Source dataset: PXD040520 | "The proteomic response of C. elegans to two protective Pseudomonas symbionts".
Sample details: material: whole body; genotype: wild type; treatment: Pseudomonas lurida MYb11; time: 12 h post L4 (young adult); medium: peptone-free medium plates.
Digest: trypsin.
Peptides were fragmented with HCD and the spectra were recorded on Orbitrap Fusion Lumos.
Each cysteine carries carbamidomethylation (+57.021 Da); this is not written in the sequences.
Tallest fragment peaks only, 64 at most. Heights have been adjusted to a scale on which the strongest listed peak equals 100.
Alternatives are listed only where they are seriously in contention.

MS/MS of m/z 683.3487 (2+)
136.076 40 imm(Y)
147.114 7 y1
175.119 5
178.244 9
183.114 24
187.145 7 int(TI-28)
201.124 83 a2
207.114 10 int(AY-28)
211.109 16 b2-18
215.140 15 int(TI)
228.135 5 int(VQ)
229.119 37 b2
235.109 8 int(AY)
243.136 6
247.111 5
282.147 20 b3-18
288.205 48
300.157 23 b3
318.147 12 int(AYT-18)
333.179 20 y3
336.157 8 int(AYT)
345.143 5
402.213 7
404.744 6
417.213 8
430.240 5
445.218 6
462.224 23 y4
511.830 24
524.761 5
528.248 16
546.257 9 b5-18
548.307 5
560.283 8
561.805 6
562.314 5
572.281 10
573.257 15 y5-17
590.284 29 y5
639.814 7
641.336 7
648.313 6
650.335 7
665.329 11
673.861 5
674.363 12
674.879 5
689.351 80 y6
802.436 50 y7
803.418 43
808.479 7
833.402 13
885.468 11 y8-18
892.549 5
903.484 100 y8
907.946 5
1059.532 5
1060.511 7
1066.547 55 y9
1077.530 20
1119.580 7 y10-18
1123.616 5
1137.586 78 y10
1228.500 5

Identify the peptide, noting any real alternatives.
EVAYTIVQEGEK - 99%

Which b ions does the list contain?
b2 and b3.

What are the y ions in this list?
y1, y3, y4, y5, y6, y7, y8, y9 and y10.

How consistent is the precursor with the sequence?
Theoretical m/z = 683.3485, thus error = +0.4 ppm.

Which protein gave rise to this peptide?
Vitellogenin-3 (vit-3, Q9N4J2), residues 183 to 194 (shared; other genes: 1).